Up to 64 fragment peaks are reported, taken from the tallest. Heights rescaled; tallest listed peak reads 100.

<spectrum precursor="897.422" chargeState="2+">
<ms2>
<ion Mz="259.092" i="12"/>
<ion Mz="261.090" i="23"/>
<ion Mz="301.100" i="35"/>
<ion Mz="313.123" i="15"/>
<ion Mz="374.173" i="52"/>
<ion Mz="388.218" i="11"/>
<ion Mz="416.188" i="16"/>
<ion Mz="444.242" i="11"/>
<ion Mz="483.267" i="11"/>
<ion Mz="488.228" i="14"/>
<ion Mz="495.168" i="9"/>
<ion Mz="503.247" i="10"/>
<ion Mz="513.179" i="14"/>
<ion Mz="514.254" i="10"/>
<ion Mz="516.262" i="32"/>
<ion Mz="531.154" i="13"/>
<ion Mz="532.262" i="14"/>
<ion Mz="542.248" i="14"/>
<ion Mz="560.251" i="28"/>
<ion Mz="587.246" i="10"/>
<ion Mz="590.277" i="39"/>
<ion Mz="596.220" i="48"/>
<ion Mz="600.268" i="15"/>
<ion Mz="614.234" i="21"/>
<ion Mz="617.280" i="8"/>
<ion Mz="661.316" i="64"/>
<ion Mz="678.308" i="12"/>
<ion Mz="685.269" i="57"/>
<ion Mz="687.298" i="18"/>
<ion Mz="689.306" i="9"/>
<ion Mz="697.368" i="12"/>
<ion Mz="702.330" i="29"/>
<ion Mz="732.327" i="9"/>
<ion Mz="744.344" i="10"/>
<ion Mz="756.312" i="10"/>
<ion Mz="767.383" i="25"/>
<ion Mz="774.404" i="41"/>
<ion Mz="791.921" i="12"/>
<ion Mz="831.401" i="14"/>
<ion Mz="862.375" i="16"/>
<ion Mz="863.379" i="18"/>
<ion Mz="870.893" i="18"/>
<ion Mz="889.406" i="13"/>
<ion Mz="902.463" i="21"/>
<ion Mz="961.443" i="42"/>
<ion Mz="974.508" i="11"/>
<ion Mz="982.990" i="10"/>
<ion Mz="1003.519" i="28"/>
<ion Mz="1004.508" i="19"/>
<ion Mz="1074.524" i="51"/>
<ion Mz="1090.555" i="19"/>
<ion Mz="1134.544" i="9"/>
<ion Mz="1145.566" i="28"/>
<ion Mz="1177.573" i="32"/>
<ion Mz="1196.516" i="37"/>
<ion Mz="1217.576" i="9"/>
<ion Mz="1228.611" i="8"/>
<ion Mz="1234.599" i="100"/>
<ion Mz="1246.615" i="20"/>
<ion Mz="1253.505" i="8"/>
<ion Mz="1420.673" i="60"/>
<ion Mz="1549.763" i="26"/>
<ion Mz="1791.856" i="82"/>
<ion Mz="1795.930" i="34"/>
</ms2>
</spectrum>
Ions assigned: b2 at 261.09, b3 at 374.17, y4 at 388.22, y5 at 503.25, a4 at 532.26, b4-18 at 542.25, b4 at 560.25, y6 at 590.28, b5 at 617.28, y7 at 661.32, y14-17^2 at 702.33, y15^2 at 767.38, y8 at 774.40, y9 at 902.46, y10 at 1003.52, y11 at 1090.56, y12 at 1177.57, y13-17 at 1217.58, y13 at 1234.60, y14 at 1420.67
Best candidate: EMLWGSSTQLASDGSPK
Estimated probability: 0.99
PTMs: none; Molecular formula: C76H120N20O28S; Protein match: Dedicator of cytokinesis protein 11 (DOCK11, Q5JSL3); Organism: Homo sapiens; Precursor neutral mass: 1792.829 Da; Residues whose order the peaks leave open: E1-M2, G14-K17

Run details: Species: Homo sapiens. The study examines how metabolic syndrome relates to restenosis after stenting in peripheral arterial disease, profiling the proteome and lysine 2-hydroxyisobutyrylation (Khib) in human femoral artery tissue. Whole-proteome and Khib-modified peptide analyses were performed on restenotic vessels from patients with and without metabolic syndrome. Proteolysis: trypsin. Measurements were performed with timsTOF Pro as the instrument. The peak lists were processed by MaxQuant, which moves fragments of known charge to their 1+ m/z.